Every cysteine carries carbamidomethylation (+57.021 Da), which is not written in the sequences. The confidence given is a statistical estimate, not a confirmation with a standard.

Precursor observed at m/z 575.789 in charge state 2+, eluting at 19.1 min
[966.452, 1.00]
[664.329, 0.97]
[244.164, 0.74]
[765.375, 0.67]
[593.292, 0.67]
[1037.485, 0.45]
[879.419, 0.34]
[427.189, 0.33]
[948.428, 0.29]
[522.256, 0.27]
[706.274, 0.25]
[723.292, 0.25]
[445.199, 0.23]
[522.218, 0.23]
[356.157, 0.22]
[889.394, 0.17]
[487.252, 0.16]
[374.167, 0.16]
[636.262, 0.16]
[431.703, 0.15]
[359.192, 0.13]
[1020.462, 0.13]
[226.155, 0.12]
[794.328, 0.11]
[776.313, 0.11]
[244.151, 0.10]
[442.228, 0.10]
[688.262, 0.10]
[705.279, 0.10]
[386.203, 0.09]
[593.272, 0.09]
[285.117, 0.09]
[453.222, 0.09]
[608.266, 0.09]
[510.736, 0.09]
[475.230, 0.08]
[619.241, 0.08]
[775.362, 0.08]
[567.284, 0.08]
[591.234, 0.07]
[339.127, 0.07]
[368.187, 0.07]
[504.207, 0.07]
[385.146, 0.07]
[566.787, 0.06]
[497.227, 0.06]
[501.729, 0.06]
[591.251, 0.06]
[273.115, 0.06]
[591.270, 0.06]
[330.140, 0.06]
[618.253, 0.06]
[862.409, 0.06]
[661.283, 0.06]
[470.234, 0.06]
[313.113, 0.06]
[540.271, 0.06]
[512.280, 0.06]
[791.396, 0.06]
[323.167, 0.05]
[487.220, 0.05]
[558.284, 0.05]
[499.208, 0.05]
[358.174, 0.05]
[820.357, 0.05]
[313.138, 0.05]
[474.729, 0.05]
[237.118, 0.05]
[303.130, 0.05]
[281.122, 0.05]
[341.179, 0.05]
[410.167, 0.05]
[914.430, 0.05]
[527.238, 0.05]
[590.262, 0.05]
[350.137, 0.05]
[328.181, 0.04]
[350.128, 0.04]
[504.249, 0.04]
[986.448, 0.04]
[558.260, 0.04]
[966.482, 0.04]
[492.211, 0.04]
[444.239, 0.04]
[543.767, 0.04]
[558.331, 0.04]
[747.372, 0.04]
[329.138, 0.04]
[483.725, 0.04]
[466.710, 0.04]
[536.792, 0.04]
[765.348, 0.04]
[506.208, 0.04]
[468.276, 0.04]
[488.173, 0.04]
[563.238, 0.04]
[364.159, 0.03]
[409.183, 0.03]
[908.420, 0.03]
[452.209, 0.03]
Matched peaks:
y(2) +PK	244.164
y(3) +D	359.192
y(4) +Y	522.256
y(5) +A	593.292
y(6) +A	664.329
y(7) +T	765.375
y(8) +N	879.419
y(9) +S	966.452
y(9)++	483.725
y(10) +A	1037.485
b(4)	386.203
b(5) +T	487.252
b(6) +A	558.284
y(2)-H2O	226.155
y(3)-H2O	341.179
y(4)-H2O	504.249
y(7)-H2O	747.372
y(8)-NH3++	431.703
y(9)-H2O++	474.729
y(10)-NH3	1020.462
y(10)-NH3++	510.736
b(6)-H2O	540.271
b(8)-NH3	775.362
b(10)-H2O	986.448
precursor-H2O++	566.787
internal SNT-H2O	285.117
internal SNT	303.130
internal NTAA	358.174
internal ASNT	374.167
precursor-H2O++ isotope	567.284
Shortlist:
1) LASNTAAYDPK - 99%
Modifications: none | Formula: C50H79N13O18 | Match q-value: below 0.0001 | From protein: Type I secretion outer membrane protein rsaFb (rsaFb, A0A0H3C7S5) | Position in protein: 436-446 | Taxon: Caulobacter vibrioides | Precursor neutral mass: 1149.563 Da

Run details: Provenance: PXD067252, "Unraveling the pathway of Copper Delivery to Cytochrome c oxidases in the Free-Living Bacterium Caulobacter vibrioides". The sample under study is from Caulobacter vibrioides NA1000. The sample: strain: NA1000; material: whole cells. enzyme=trypsin. What were the spectra measured on? timsTOF Pro.